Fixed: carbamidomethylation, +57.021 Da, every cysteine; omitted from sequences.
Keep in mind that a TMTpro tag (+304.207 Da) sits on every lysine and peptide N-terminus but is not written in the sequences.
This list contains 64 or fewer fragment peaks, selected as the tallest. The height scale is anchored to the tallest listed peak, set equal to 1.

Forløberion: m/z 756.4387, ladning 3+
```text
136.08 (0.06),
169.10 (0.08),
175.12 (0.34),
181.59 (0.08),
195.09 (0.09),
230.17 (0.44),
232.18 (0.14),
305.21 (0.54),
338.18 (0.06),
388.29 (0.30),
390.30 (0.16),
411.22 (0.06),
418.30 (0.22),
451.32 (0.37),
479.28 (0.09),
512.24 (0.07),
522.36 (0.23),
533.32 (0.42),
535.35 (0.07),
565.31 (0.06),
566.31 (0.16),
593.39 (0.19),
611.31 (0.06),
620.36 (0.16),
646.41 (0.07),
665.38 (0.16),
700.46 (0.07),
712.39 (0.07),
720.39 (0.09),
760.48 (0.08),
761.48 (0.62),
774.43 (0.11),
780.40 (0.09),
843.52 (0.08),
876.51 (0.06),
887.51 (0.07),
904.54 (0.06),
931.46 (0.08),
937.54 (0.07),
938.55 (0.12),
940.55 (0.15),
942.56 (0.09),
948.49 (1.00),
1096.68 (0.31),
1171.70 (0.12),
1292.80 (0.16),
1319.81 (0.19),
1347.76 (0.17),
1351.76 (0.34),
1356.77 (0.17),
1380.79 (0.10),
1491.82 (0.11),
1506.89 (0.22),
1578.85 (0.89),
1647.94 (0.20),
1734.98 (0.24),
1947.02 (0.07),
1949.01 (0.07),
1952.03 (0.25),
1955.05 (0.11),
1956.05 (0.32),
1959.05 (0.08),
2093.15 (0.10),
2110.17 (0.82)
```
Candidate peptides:
  IDSPGLKPASQQVYR (0.99)
Elemental formula: C89[13C]14H169N23[15N]4O29 | Monoisotopic mass: 2266.2931 Da | Precursor mass error: +0.5 ppm | Intensity explained: 34% | From protein: Zona occludens protein 1 (Tjp1, B9EHJ3) | Organism: Mus musculus | Residues whose order the peaks leave open: P4-G5, P8-A9, S10-Q11, Q12-V13
Peak identities: Y immonium at 136.08, y(1) at 175.12, intact tag at 305.21, y(2) at 338.18, a(1) at 390.30, b(1) at 418.30, PASQQ internal at 512.24, b(2) at 533.32, y(4) at 565.31, PASQQV internal at 611.31, b(3) at 620.36, PGLK internal at 700.46, b(5) at 774.43, y(6) at 780.40, b(6) at 887.51, y(8)-NH3 at 931.46, y(8) at 948.49, b(7) at 1319.81, y(9) at 1380.79, y(12) at 1647.94, y(13) at 1734.98
Probable second peptide in the scan: SSSVKPVVDPAAAK, charge 3, m/z 756.80; its peaks: y(1) at 451.32, b(2) at 479.28, y(2) at 522.36, b(3) at 566.31, y(3) at 593.39, b(4) at 665.38, y(5) at 761.48, y(6) at 876.51, y(9) at 1171.70

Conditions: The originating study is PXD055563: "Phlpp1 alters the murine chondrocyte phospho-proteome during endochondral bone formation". The sample was taken from Mus musculus. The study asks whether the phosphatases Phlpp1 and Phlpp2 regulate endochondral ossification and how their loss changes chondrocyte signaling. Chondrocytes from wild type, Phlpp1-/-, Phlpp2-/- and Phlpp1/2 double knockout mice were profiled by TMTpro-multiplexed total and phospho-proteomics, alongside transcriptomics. Recorded for this sample: material: chondrocytes; extract: total protein (unenriched); fraction: 12. The protease used was trypsin. Instrument: Orbitrap Fusion Lumos.